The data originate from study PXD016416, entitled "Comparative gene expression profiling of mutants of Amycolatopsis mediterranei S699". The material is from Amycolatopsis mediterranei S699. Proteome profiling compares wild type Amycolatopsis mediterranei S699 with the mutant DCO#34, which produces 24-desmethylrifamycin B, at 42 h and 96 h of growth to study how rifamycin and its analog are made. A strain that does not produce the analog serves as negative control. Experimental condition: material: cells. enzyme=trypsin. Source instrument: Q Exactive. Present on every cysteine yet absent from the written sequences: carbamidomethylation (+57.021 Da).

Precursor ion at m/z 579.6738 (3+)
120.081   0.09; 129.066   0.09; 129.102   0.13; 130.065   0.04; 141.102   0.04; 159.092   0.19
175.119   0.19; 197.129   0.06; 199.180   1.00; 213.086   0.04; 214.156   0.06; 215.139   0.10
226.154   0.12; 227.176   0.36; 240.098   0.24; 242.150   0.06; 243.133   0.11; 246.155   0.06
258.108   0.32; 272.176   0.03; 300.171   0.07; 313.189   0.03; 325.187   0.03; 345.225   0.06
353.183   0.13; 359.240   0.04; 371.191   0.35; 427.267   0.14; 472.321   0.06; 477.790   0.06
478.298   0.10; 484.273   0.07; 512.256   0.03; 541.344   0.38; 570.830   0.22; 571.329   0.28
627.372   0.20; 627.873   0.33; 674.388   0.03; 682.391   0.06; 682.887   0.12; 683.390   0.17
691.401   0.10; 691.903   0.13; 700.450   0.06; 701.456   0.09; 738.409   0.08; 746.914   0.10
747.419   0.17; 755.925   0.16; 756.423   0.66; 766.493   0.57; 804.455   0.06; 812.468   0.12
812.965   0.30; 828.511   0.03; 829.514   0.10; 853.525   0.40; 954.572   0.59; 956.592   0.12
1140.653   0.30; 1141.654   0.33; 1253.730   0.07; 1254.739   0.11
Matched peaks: y1 +R (175.119) | y2 +A (246.155) | y3 +V (345.225) | y5 +PV (541.344) | y7 +PK (766.493) | y8 +S (853.525) | y8²⁺ (427.267) | y9 +T (954.572) | y9²⁺ (477.790) | y10 +W (1140.653) | y10²⁺ (570.830) | y11 +L (1253.730) | y11²⁺ (627.372) | y12²⁺ +Q (691.401) | y13²⁺ +E (755.925) | y14²⁺ +L (812.468) | b2 +IL (227.176) | b4 +EQ (484.273) | y12-H2O²⁺ (682.391) | y12-NH3²⁺ (682.887) | y13-H2O²⁺ (746.914) | a2 (199.180) | internal PV (197.129) | internal QL-CO (214.156) | internal LE-CO (215.139) | internal PK (226.154) | internal EQ-H2O (240.098) | internal QL (242.150) | internal LE (243.133) | internal EQ (258.108) | internal LW-CO (272.176) | internal LW (300.171) | internal SPK (313.189) | internal LEQ-H2O (353.183) | internal LEQ (371.191) | Imm-W (159.092) | y10²⁺ 13C (571.329) | y12-NH3²⁺ 13C (683.390) | y12²⁺ 13C (691.903) | y13-H2O²⁺ 13C (747.419) | y10 13C (1141.654) | y11 13C (1254.739)
ID: ILEQLWTSPKPVVAR
Assignment confidence: high
Formula: C81H133N21O21
Error: +0.6 ppm
Bonds covered: 12 of 14
Source protein: Enoyl-CoA hydratase (RAM_34200, A0A9R0UC17)
Location: 86-100
Neutral mass: 1736.000 Da